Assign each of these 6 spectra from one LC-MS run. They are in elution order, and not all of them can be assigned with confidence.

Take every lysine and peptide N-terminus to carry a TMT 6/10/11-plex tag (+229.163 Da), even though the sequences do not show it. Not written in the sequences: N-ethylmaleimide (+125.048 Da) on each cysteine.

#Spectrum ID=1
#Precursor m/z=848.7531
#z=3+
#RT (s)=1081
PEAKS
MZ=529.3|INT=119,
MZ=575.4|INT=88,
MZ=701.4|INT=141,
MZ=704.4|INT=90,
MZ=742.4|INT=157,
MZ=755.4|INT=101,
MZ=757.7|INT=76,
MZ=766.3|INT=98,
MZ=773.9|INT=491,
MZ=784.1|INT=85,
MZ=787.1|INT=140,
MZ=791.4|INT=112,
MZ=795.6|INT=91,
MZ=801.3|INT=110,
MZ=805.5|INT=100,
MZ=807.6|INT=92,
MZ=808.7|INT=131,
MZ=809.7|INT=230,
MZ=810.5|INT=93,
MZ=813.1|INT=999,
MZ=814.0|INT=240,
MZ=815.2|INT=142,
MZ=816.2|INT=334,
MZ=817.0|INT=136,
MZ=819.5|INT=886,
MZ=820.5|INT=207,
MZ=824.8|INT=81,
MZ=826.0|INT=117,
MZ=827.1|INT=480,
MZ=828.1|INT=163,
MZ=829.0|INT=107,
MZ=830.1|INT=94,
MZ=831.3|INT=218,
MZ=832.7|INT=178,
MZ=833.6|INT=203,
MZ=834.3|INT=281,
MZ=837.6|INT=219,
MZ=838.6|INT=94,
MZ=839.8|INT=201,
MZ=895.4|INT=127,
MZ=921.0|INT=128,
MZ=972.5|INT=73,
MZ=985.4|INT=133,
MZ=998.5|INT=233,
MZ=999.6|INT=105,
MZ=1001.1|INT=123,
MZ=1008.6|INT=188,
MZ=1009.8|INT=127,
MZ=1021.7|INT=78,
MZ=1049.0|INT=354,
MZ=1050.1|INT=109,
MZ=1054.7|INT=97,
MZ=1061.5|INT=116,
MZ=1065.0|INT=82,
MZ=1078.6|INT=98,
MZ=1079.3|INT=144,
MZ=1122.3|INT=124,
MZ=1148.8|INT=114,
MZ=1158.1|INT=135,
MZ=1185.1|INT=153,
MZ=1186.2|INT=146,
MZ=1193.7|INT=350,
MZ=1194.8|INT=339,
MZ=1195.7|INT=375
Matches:
  ANNPEQN[Deamidated]RLSECEEQAK, 95%
Elemental formula: C99[13C]8H172N28[15N]2O39S
Residues the ladder does not order: A1-N3, P4-E5, R8-E11, Q15-K17
Annotation: {"773.9": "y(10)++", "998.5": "b(7)", "831.3": "y(11)++", "833.6": "y(5)", "1008.6": "y(14)++", "742.4": "b(11)++", "985.4": "b(14)++", "921.0": "b(13)++", "895.4": "y(12)++", "529.3": "b(3)", "1061.5": "y(6)", "999.6": "b(7) 13C", "755.4": "b(5)", "704.4": "y(4)", "575.4": "y(3)"}

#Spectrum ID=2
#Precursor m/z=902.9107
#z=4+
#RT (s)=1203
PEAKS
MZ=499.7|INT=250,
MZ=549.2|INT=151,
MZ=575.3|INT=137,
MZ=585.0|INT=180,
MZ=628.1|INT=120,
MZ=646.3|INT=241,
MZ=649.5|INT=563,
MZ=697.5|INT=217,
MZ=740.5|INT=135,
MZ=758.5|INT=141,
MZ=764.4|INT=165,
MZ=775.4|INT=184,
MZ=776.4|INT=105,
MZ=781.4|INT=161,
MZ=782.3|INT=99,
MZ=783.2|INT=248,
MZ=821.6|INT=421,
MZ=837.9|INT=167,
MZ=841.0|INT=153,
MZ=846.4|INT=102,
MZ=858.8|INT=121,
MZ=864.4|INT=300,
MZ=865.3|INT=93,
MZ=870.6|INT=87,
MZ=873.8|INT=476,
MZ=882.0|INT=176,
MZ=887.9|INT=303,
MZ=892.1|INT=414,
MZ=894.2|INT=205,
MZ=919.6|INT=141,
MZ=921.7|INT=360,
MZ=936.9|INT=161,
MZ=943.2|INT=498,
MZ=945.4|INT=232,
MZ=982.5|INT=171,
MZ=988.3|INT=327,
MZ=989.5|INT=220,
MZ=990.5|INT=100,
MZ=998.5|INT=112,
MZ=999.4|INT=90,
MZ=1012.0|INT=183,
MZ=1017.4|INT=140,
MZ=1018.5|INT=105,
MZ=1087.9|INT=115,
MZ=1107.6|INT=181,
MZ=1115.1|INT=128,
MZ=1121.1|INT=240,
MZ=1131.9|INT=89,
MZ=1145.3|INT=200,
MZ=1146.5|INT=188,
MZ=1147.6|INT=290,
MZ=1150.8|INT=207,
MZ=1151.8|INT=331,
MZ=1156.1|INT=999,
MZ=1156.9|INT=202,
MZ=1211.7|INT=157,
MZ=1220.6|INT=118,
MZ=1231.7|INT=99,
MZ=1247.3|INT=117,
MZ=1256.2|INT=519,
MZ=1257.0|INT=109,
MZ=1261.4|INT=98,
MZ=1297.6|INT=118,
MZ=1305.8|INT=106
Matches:
  TAM[Oxidation]S[Formyl]TPHVAEPAENEHDEQDENGAEASAELR, 50%
  TAM[Oxidation]ST[Formyl]PHVAEPAENEHDEQDENGAEASAELR, 25%
  T[Formyl]AM[Oxidation]STPHVAEPAENEHDEQDENGAEASAELR, 5%
The doubt is over which residue is modified.
Annotation for the leading candidate: {"1156.1": "y(21)++", "1256.2": "y(23)++", "988.3": "b(16)++", "646.3": "y(6)", "775.4": "y(7)", "1107.6": "y(20)++", "549.2": "b(3)", "1017.4": "y(10)", "575.3": "y(5)", "1220.6": "y(22)++", "1305.8": "y(24)++", "776.4": "y(7) 13C", "1018.5": "y(10) 13C", "846.4": "y(8)", "1261.4": "y(12)"}

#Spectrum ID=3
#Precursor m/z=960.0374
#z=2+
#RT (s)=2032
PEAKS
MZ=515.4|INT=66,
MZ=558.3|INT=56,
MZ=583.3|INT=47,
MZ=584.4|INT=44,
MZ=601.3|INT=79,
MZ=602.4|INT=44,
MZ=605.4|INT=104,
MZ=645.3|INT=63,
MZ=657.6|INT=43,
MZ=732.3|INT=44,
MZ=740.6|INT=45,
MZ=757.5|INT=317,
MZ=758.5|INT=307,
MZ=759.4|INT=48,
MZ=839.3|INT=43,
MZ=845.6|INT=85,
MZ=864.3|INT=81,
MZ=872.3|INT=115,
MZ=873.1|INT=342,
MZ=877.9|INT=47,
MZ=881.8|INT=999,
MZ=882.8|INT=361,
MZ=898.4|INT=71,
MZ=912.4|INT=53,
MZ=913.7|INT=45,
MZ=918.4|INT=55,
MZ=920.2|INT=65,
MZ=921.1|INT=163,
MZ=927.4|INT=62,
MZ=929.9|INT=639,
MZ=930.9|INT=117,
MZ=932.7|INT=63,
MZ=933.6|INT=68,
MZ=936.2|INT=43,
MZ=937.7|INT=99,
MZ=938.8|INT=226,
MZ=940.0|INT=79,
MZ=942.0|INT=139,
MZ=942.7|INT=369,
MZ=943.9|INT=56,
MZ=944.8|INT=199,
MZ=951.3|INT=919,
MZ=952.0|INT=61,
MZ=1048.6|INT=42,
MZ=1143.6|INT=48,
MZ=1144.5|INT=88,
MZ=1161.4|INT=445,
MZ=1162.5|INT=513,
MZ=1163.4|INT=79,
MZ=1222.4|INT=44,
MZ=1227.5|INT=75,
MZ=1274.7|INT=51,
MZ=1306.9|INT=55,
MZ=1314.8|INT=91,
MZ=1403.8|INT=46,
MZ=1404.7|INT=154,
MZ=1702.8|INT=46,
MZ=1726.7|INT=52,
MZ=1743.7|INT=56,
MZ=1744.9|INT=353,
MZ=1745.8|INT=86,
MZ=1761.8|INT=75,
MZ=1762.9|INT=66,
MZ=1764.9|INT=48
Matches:
  SQISSINSDIEALRR with an M+1 precursor, 99%
Elemental formula: C77[13C]4H141N24[15N]O28
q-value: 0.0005
Residues the ladder does not order: S1-I3, N7-S8, A12-R14
Annotation: {"951.3": "precursor-NH3++", "1161.4": "b(9)", "757.5": "y(6)", "872.3": "y(7)", "1144.5": "b(9)-NH3", "845.6": "b(6)", "515.4": "y(4)", "645.3": "b(4)", "558.3": "b(3)", "1743.7": "b(14)", "1726.7": "b(14)-NH3", "1274.7": "b(10)", "1143.6": "b(9)-H2O", "1403.8": "b(11)", "732.3": "b(5)"}

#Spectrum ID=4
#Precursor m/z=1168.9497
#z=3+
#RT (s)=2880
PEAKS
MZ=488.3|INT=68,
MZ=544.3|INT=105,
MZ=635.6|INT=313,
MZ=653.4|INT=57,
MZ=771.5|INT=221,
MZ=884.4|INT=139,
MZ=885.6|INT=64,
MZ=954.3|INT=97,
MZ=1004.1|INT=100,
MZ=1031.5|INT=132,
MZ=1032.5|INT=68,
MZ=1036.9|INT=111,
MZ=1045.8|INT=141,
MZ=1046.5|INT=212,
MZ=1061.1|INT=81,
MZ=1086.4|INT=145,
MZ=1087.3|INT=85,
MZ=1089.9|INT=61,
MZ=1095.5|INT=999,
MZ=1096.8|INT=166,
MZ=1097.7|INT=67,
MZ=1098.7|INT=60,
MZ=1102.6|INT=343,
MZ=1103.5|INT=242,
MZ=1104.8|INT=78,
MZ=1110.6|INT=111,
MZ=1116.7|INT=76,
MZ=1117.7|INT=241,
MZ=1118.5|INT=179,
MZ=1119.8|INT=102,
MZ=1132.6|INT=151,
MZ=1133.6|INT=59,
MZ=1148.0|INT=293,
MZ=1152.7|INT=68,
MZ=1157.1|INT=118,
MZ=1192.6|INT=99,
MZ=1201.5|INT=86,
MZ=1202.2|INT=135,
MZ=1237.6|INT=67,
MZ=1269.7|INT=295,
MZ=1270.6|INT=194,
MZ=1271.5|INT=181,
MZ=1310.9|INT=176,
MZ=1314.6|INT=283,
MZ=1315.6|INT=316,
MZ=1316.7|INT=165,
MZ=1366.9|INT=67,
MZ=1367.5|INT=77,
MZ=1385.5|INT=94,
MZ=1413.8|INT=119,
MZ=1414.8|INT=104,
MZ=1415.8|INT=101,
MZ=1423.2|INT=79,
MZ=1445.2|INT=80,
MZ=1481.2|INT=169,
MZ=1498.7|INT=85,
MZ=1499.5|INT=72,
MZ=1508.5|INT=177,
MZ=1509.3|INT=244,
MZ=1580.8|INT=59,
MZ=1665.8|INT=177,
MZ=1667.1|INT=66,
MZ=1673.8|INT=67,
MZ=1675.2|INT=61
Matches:
  GGAEVQIFAPDVPQMHVIDHTKGEPSER with an M+2 precursor, 65%
  GGAEVQIFAPDVPQ[Deamidated]MHVIDHTKGEPSER with an M+1 precursor, 20%
The 1 Da shift has two readings: isotope or deamidation.
Annotation for the leading candidate: {"1095.5": "y(17)++", "1102.6": "b(9)", "635.6": "y(9)++", "1269.7": "y(9)", "1314.6": "b(11)", "1103.5": "b(9) 13C", "1117.7": "b(19)++", "771.5": "b(6)", "1270.6": "y(9) 13C", "1508.5": "b(24)++", "1132.6": "y(8)", "1045.8": "y(16)++", "884.4": "b(7)", "1031.5": "y(7) or b(8)", "1413.8": "b(12)", "544.3": "b(4)", "1414.8": "b(12) 13C", "954.3": "y(23)+++ or b(16)++", "1201.5": "y(19)++", "1152.7": "y(18)++", "488.3": "y(4)", "1366.9": "y(22)++", "1133.6": "y(8) 13C"}

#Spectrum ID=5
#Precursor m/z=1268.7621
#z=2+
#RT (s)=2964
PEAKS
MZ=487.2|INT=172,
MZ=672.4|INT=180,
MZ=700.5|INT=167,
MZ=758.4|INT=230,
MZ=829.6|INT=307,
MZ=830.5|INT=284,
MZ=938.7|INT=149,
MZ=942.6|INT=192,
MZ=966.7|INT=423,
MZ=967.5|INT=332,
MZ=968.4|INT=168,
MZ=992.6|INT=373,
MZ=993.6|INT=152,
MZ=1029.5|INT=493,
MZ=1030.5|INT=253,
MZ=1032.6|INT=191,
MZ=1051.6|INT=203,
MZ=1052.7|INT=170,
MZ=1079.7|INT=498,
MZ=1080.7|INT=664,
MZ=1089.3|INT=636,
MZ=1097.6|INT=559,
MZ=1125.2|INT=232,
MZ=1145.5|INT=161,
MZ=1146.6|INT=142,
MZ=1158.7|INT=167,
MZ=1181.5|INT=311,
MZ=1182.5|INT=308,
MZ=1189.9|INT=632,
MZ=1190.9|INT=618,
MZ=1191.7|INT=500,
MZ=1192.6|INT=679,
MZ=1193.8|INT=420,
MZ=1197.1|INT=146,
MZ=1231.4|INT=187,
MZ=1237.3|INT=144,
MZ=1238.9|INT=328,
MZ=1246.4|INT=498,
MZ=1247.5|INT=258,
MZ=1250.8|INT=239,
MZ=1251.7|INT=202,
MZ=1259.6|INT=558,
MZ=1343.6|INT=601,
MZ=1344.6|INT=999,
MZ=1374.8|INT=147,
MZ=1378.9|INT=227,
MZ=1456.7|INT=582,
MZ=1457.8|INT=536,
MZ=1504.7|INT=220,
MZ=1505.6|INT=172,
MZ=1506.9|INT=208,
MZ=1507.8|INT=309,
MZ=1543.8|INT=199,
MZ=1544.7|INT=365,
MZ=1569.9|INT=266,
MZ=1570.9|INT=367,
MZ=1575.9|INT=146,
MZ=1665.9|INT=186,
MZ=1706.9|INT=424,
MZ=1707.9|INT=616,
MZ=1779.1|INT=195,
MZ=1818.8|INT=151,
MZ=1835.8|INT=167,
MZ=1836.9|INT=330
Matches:
  LKEHIIGQESAIATVGAAIR with an M+1 precursor, 85%
  LKEHIIGQ[Deamidated]ESAIATVGAAIR, 15%
The 1 Da shift has two readings: isotope or deamidation.
Elemental formula: C107[13C]8H197N29[15N]2O32
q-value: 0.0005
Residues the ladder does not order: G7-Q8, A11-I12, A13-V15, G16-A17, A18-R20
Annotation for the leading candidate: {"1192.6": "b(6)", "1089.3": "b(17)++", "1343.6": "y(14)", "1456.7": "y(15)", "1097.6": "y(19)++", "1457.8": "y(15) 13C", "1079.7": "b(5)", "1029.5": "y(11)", "1706.9": "y(17)", "966.7": "b(4)", "1193.8": "b(6) 13C", "967.5": "b(4) 13C", "829.6": "b(3)", "1569.9": "y(16)", "1030.5": "y(11) 13C", "758.4": "y(8)", "1506.9": "b(9)", "1051.6": "a(5)", "942.6": "y(10)", "672.4": "a(2)", "487.2": "y(5)", "700.5": "b(2)", "1158.7": "y(12)", "1835.8": "y(18)", "1575.9": "b(10)-H2O"}

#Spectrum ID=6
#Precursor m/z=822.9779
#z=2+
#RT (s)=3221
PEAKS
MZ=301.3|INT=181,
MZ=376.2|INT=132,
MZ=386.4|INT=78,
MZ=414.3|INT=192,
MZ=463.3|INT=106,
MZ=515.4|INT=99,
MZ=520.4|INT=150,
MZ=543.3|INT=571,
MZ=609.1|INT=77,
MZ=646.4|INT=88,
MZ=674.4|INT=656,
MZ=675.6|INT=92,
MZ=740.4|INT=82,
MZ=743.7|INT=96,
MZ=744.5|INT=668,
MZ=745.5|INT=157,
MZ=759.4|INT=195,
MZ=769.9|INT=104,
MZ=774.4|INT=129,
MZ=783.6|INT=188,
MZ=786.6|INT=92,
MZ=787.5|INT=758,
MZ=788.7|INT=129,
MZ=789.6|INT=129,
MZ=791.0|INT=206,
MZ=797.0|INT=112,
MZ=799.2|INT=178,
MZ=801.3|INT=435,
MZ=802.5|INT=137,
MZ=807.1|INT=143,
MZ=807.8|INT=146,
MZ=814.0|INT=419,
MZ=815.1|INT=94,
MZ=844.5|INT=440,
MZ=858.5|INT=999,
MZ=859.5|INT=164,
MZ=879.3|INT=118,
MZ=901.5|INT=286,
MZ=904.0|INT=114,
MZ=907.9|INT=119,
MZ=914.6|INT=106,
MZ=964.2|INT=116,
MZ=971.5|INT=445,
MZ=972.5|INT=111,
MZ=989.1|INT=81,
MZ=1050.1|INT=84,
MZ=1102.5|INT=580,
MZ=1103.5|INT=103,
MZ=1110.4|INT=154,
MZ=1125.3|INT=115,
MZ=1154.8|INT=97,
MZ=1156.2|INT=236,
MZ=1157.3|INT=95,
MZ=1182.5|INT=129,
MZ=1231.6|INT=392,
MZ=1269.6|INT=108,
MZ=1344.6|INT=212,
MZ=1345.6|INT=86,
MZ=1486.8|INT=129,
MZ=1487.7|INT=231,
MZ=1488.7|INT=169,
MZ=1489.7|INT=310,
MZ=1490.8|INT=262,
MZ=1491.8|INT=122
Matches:
  AIEMLGGE[Dehydrated]LGSK, 85%
Elemental formula: C67[13C]8H127N15[15N]2O21S
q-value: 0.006
Residues the ladder does not order: E8-L9
Annotation: {"858.5": "y(7)", "787.5": "b(5)", "744.5": "y(5)", "674.4": "b(4)", "1102.5": "y(9)", "543.3": "b(3)", "971.5": "y(8)", "844.5": "b(6)", "801.3": "y(6)", "814.0": "precursor-H2O++", "1231.6": "y(10)", "901.5": "b(7)", "1344.6": "y(11)", "759.4": "a(5)", "414.3": "b(2)", "301.3": "b(1)", "859.5": "y(7) 13C", "745.5": "y(5) 13C", "520.4": "y(3)", "802.5": "y(6) 13C", "376.2": "y(1)", "1182.5": "b(10)", "788.7": "b(5) 13C", "972.5": "y(8) 13C", "1269.6": "b(11)", "463.3": "y(2)", "1103.5": "y(9) 13C", "515.4": "a(3)", "675.6": "b(4) 13C", "646.4": "a(4)", "1345.6": "y(11) 13C", "386.4": "a(2)"}

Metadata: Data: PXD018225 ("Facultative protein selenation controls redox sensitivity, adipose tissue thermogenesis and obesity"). Sample: Mus musculus. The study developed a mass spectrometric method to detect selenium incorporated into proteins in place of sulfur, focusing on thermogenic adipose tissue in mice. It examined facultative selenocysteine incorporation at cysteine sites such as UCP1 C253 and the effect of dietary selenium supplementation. Tissue homogenized with TCEP and iodoacetamide or NEM alkylation, LysC/trypsin digestion, C18 SPE; nanoLC C18 180 min gradient, data-dependent MS/MS on Orbitrap (Fusion/Velos), some experiments with TMT SPS-MS3 quantitation. The protease here was trypsin. The measurements used LTQ Orbitrap Velos as the mass spectrometer and CID for fragmentation. MS2 resolution: low (0.5 m/z tolerance).